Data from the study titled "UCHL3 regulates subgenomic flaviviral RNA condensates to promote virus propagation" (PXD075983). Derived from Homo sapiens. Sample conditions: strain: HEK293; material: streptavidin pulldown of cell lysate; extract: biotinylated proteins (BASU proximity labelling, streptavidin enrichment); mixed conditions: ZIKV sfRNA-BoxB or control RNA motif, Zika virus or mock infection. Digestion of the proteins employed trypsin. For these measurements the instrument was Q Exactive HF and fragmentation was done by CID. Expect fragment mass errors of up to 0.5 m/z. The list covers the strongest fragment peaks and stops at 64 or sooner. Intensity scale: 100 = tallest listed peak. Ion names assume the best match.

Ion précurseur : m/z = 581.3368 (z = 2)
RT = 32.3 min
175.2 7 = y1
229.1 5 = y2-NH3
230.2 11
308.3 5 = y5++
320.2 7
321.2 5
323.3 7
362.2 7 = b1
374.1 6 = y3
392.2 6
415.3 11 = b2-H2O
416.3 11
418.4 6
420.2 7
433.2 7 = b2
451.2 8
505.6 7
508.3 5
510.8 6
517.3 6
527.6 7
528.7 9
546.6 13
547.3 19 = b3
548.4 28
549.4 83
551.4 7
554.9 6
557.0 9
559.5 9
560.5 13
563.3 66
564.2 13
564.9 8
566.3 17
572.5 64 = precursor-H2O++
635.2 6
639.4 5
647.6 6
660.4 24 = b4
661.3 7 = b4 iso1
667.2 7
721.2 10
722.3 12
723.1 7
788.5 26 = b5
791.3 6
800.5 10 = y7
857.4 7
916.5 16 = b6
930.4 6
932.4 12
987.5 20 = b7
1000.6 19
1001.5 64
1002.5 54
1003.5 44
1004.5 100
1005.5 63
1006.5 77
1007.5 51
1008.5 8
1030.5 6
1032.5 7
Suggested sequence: [TMTpro]-GANIQQAR, favoured, 80%
Observed mass: 1160.659 Da